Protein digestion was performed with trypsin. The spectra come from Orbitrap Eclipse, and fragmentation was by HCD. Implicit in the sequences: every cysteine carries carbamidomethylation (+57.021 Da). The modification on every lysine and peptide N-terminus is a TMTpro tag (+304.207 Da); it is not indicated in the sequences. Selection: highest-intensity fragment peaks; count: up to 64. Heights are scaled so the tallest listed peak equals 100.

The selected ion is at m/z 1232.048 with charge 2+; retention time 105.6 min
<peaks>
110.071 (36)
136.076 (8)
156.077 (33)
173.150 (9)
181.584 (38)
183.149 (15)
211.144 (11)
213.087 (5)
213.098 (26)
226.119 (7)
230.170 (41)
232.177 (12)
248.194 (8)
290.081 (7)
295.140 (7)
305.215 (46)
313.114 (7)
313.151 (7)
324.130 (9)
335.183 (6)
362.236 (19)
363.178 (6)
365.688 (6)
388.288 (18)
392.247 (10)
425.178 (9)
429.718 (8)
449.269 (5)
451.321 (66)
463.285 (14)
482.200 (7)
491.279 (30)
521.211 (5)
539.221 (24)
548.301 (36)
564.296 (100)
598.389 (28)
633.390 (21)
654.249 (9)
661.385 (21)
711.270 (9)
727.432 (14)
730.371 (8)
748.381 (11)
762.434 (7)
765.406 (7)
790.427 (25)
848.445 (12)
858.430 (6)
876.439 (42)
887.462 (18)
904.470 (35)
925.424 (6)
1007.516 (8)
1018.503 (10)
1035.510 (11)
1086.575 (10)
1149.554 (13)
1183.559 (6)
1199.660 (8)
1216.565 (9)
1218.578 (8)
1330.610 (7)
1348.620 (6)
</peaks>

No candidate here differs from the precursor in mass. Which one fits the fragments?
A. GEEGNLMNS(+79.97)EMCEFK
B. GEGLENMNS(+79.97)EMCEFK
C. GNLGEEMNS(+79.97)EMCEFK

B; GEGLENMNS(+79.97)EMCEFK. A count of matched b and y ions gives 10 for A, 13 for B and 9 for C.

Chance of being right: 0.99
Fragment matches: 305.215: whole tag, 362.236: b1, 451.321: y1, 463.285: a2, 491.279: b2, 548.301: b3, 598.389: y2, 633.390: a4, 661.385: b4, 727.432: y3, 762.434: a5, 790.427: b5, 887.462: y4, 904.470: b6, 1007.516: a7, 1018.503: y5, 1035.510: b7, 1149.554: b8, 1216.565: y7-H3PO4, 1218.578: b9-H3PO4, 1330.610: y8-H3PO4